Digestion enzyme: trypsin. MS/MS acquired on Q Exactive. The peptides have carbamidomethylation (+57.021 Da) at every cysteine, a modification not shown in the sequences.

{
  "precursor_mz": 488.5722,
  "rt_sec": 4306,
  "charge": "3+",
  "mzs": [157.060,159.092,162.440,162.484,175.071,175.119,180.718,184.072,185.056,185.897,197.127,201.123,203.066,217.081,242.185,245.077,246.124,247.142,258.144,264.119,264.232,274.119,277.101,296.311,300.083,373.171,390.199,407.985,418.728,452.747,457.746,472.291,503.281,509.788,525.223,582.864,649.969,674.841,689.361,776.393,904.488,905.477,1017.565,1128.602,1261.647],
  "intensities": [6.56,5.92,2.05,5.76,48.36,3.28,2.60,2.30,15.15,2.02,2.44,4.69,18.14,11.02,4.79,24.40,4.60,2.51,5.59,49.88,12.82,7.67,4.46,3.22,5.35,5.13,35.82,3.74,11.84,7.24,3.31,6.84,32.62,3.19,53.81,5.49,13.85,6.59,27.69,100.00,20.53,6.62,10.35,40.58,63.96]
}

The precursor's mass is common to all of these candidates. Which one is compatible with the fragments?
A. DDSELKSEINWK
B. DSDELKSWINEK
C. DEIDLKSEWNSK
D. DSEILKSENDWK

DSDELKSWINEK, listed as B.

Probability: 99%
Ions assigned:
ion	m/z
y3	390.20
y4	503.28
y5	689.36
y6	776.39
y7	904.49
y7(2+)	452.75
y8	1017.57
y10	1261.65
y11(2+)	674.84
b2	203.07
y2-18	258.14
y3-17	373.17
y9-18	1128.60
b2-18	185.06
b3-18	300.08
a2	175.07
internal DE-28	217.08
internal LK	242.19
internal DE	245.08
internal SW-28	246.12
internal SW	274.12
imm W	159.09